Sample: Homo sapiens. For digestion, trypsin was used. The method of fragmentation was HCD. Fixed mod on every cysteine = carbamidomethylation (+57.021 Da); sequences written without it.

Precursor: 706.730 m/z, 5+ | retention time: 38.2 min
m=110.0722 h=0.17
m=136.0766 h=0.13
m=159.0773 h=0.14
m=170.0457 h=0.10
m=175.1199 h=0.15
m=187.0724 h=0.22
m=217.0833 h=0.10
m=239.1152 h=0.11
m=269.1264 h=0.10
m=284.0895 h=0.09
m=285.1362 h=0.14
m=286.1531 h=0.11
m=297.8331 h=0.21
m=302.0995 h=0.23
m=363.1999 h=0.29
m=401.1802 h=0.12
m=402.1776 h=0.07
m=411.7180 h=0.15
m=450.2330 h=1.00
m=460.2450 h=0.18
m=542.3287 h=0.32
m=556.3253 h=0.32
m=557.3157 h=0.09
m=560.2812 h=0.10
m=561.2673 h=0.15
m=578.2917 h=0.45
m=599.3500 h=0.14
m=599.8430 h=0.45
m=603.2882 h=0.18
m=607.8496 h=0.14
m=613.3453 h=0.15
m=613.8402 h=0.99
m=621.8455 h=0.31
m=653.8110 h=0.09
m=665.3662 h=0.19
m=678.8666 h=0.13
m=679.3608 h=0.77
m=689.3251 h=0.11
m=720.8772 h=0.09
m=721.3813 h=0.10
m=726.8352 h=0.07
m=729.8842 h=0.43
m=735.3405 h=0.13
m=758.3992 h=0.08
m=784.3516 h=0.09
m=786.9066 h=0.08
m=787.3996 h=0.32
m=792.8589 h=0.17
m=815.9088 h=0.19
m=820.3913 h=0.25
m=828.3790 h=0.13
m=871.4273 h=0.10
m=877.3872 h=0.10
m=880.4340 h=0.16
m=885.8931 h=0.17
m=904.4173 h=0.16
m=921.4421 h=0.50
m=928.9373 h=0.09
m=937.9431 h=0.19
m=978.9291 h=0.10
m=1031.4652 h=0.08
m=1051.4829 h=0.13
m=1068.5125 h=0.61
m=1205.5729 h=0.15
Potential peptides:
- N(deam)ERPARPPPPIMTDGEDADYTHFTNQQSSTR: 99%
Elemental formula: C148H225N45O54S; Matched intensity: 79%; Cleavages seen: 22 of 30; Protein match: Coiled-coil domain-containing protein 50 (CCDC50, Q8IVM0); Location: 260-290; Species: Homo sapiens; Measured neutral mass: 3528.614 Da; Residues the ladder does not order: N1-R3, P4-A5, R6-P7, P9-I11, N25-Q26, S29-T30
What each peak is: y4 450.2330; b11 2+ 613.8402; b12 2+ 679.3608; y9 1068.5125; y8 921.4421; y5 578.2917; b13 2+ 729.8842; b14 2+ 787.3996; y3 363.1999; y7 820.3913; internal DGE 302.0995; internal GE 187.0724; b15 2+ 815.9088; b17 2+ 937.9431; y10 2+ 603.2882; b8 2+ 460.2450; y15 2+ 885.8931; Imm-H 110.0722; y13 2+ 792.8589; y8-NH3 904.4173; b16 2+ 880.4340; y10 1205.5729; b7 2+ 411.7180; y1 175.1199; y5-NH3 561.2673; b5 2+ 285.1362; internal GE-CO 159.0773; y9-NH3 1051.4829; y12 2+ 735.3405; y14 2+ 828.3790; Imm-Y 136.0766; b3 401.1802; internal TH 239.1152; internal ER 286.1531; y6-NH3 689.3251; y5-H2O 560.2812; a2 217.0833; y17 2+ 978.9291; y15-NH3 2+ 877.3872; b13-H2O 2+ isotope 721.3813; b16-H2O 2+ 871.4273; b13-H2O 2+ 720.8772; b17-H2O 2+ 928.9373; internal DGE-H2O 284.0895; y13-NH3 2+ 784.3516; y11 2+ 653.8110; internal YTH 402.1776; y12-NH3 2+ 726.8352